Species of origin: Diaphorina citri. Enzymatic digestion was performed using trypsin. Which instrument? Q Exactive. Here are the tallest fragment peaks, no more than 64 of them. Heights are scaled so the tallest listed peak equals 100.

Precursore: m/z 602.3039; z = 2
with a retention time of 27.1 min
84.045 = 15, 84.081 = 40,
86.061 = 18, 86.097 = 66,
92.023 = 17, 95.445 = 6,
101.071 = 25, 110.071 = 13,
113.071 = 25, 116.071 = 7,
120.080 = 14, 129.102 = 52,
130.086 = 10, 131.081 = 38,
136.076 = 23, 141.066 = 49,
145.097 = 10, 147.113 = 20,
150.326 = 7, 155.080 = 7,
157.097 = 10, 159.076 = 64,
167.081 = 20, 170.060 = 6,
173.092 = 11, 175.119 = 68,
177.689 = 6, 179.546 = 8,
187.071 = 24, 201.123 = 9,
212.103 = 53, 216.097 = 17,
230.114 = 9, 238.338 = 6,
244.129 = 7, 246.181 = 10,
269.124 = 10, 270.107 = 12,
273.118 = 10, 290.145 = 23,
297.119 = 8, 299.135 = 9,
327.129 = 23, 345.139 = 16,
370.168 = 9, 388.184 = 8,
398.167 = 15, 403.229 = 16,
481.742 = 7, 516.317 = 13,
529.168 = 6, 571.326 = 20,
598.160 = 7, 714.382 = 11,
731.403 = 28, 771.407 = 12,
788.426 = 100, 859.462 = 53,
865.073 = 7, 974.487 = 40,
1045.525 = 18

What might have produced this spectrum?
1) GTADAGQSLLDR (confidence 99%)

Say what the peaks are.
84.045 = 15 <imm. Q-17>, 84.081 = 40 <?>,
86.061 = 18 <?>, 86.097 = 66 <imm. L/I>,
92.023 = 17 <?>, 95.445 = 6 <?>,
101.071 = 25 <imm. Q>, 110.071 = 13 <?>,
113.071 = 25 <?>, 116.071 = 7 <?>,
120.080 = 14 <?>, 129.102 = 52 <?>,
130.086 = 10 <?>, 131.081 = 38 <a2>,
136.076 = 23 <?>, 141.066 = 49 <b2-18>,
145.097 = 10 <internal-TA-28>, 147.113 = 20 <?>,
150.326 = 7 <?>, 155.080 = 7 <internal-TA-18>,
157.097 = 10 <?>, 159.076 = 64 <b2>,
167.081 = 20 <?>, 170.060 = 6 <?>,
173.092 = 11 <internal-TA>, 175.119 = 68 <y1>,
177.689 = 6 <?>, 179.546 = 8 <?>,
187.071 = 24 <internal-AD>, 201.123 = 9 <internal-SL>,
212.103 = 53 <b3-18>, 216.097 = 17 <internal-QS>,
230.114 = 9 <b3>, 238.338 = 6 <?>,
244.129 = 7 <?>, 246.181 = 10 <?>,
269.124 = 10 <?>, 270.107 = 12 <?>,
273.118 = 10 <y2-17>, 290.145 = 23 <y2>,
297.119 = 8 <?>, 299.135 = 9 <?>,
327.129 = 23 <b4-18>, 345.139 = 16 <b4>,
370.168 = 9 <?>, 388.184 = 8 <?>,
398.167 = 15 <b5-18>, 403.229 = 16 <y3>,
481.742 = 7 <?>, 516.317 = 13 <y4>,
529.168 = 6 <?>, 571.326 = 20 <?>,
598.160 = 7 <?>, 714.382 = 11 <y6-17>,
731.403 = 28 <y6>, 771.407 = 12 <?>,
788.426 = 100 <y7>, 859.462 = 53 <y8>,
865.073 = 7 <?>, 974.487 = 40 <y9>,
1045.525 = 18 <y10>

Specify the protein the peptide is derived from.
Spectrin alpha chain (LOC103516242, A0A1S3DD98), residues 422 to 433 (not unique: other genes encoding it, 1).